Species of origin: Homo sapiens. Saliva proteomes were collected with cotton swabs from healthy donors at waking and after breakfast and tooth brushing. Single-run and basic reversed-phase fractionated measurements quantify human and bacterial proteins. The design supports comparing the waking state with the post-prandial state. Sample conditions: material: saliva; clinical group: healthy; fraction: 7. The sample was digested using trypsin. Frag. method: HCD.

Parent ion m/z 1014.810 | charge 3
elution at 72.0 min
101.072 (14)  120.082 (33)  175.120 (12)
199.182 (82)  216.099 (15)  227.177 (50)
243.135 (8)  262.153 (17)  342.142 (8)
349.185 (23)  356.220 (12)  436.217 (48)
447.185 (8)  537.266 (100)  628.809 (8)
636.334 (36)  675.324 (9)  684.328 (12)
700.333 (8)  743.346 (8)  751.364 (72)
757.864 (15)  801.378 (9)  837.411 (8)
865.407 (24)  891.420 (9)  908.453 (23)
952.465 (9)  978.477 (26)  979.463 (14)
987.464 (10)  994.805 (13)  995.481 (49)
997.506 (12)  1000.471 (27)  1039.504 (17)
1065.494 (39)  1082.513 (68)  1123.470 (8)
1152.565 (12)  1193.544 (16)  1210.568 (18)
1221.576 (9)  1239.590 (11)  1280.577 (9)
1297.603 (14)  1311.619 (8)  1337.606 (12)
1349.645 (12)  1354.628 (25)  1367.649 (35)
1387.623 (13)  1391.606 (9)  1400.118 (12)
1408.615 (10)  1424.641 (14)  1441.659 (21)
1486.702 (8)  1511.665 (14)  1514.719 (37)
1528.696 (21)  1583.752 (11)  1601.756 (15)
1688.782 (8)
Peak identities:
ion	m/z
y1	175.120
y2	262.153
y3	349.185
y4	436.217
y5	537.266
y6	636.334
y7	751.364
y8	908.453
y9	995.481
y10	1082.513
y11	1210.568
y12	1297.603
y13	1354.628
y14	1441.659
y15	1528.696
y23++	1193.544
y27++	1408.615
b2	227.177
b3	356.220
b8	865.407
b11	1152.565
b12	1239.590
b13	1367.649
b13++	684.328
b14	1514.719
b14++	757.864
b15	1601.756
b15++	801.378
b16	1688.782
y8-NH3	891.420
y10-NH3	1065.494
y12-NH3	1280.577
y13-NH3	1337.606
y14-NH3	1424.641
y15-NH3	1511.665
y27-NH3++	1400.118
b12-H2O	1221.576
b13-H2O	1349.645
b13-H2O++	675.324
b15-H2O	1583.752
a2	199.182
a8	837.411
internal SQ	216.099
internal LE	243.135
internal SSR[+0.9840]D	447.185
imm(Q)	101.072
imm(F)	120.082
Best hit: LLEGEDAHLSSSQFSSGSQSSR[+0.9840]DVTSSSR [very high, 99%]
PTMs: citrullination on R22
Chemical formula: C122H196N38O53
Monoisotopic mass: 3041.3810 Da
Share of listed intensity explained: 85%
Bonds covered: 22 of 28
Protein: Keratin, type I cytoskeletal 14 (KRT14, P02533)
Protein's organism: Homo sapiens
Stretches of unproven order: G4-D6, A7-H8, L9-S11